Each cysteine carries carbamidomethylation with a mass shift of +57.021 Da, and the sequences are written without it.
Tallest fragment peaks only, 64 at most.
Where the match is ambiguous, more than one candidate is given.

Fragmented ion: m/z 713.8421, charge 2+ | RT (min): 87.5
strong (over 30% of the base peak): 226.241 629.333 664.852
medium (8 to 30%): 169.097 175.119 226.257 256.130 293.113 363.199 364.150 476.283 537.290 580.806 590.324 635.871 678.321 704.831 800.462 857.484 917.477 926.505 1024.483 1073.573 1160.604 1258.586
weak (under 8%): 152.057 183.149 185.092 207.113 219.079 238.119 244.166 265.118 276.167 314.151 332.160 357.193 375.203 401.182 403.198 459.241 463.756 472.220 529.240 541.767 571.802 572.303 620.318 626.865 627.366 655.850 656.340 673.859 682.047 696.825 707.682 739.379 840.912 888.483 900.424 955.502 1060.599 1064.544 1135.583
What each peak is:
m/z 175.119: y1+
m/z 276.167: y2+
m/z 363.199: y3+
m/z 476.283: y4+
m/z 590.324: y5+
m/z 800.462: y7+
m/z 857.484: y8+
m/z 1024.483: y9+
m/z 1258.586: y11+
m/z 678.321: y12++
m/z 169.097: b2+
m/z 256.130: b3+
m/z 403.198: b4+
m/z 926.505: y9-H3PO4+
m/z 463.756: y9-H3PO4++
m/z 1073.573: y10-H3PO4+
m/z 537.290: y10-H3PO4++
m/z 1160.604: y11-H3PO4+
m/z 580.806: y11-H3PO4++
m/z 629.333: y12-H3PO4++
m/z 238.119: b3-H2O+
m/z 472.220: b5-H3PO4+
m/z 529.240: b6-H3PO4+
m/z 739.379: b8-H3PO4+
m/z 375.203: a4+
m/z 664.852: parent-H3PO4++
m/z 704.831: parent-H2O++
m/z 185.092: internal PS
m/z 314.151: internal PSF-H2O
m/z 332.160: internal PSF
Peptide matches:
1. APSFS[+79.9663]GPLNLSTR - very high, 99%
Elemental formula: C59H96N17O22P
Bonds covered: 11 of 12
Precursor neutral mass: 1425.670 Da
Order not shown by the fragments: P7-L8

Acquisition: Sample species: Arabidopsis thaliana. Sample details: strain: Col-0; genotype: wild type; material: root; treatment: abscisic acid (ABA); dose: 50 µM; time: 0 min; extract: phosphopeptide enrichment (HAMMOC). The protease here was trypsin. Fragment spectra were generated by HCD and measured on Q Exactive.